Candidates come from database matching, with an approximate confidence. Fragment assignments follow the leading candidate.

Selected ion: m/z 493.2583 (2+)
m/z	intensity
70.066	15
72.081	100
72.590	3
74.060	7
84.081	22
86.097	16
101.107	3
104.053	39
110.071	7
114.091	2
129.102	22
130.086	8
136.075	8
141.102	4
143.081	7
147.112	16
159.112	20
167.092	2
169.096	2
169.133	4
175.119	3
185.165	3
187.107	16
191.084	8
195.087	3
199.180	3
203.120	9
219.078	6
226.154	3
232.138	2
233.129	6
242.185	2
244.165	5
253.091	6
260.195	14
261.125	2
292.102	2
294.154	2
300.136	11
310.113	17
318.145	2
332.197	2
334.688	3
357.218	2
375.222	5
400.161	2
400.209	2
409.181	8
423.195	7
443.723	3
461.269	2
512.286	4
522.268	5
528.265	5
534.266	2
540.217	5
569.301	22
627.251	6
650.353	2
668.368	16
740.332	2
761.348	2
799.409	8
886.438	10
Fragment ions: 72.081 [imm. V], 84.081 [imm. K-17], 86.097 [imm. L/I], 101.107 [imm. K], 104.053 [imm. M], 110.071 [imm. H], 129.102 [y1-18], 130.086 [y1-17], 147.112 [y1], 159.112 [a2], 167.092 [int. GH-28], 169.096 [b2-18], 187.107 [b2], 191.084 [int. SM-28], 195.087 [int. GH], 219.078 [int. SM], 242.185 [y2-18], 253.091 [int. HD], 260.195 [y2], 294.154 [int. VGH], 300.136 [b3-18], 310.113 [int. GHD], 318.145 [b3], 334.688 [y6(2+)], 375.222 [y3], 400.209 [y7(2+)], 409.181 [int. VGHD], 423.195 [int. GHDL], 443.723 [y8(2+)], 569.301 [y5], 650.353 [y6-18], 668.368 [y6], 799.409 [y7], 886.438 [y8]
Top candidate: VSMVGHDLK, firm, 99%
Molecular formula: C42H72N12O13S
Precursor mass error: -4.3 ppm
Cleavages seen: 7 of 8
Protein's organism: Nitrospira moscoviensis

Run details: organism=Nitrospira moscoviensis. Sample conditions: run type: fraction series; strain: M-1; genome: NZ_CP011801.1; material: cells; medium: NOB mineral salts medium with nitrite; setting: membrane bioreactor, steady state; extract: soluble protein fraction, high pH reversed-phase fractionated; fraction: high pH fraction 3. Enzyme used for proteolysis: trypsin. Run on Q Exactive.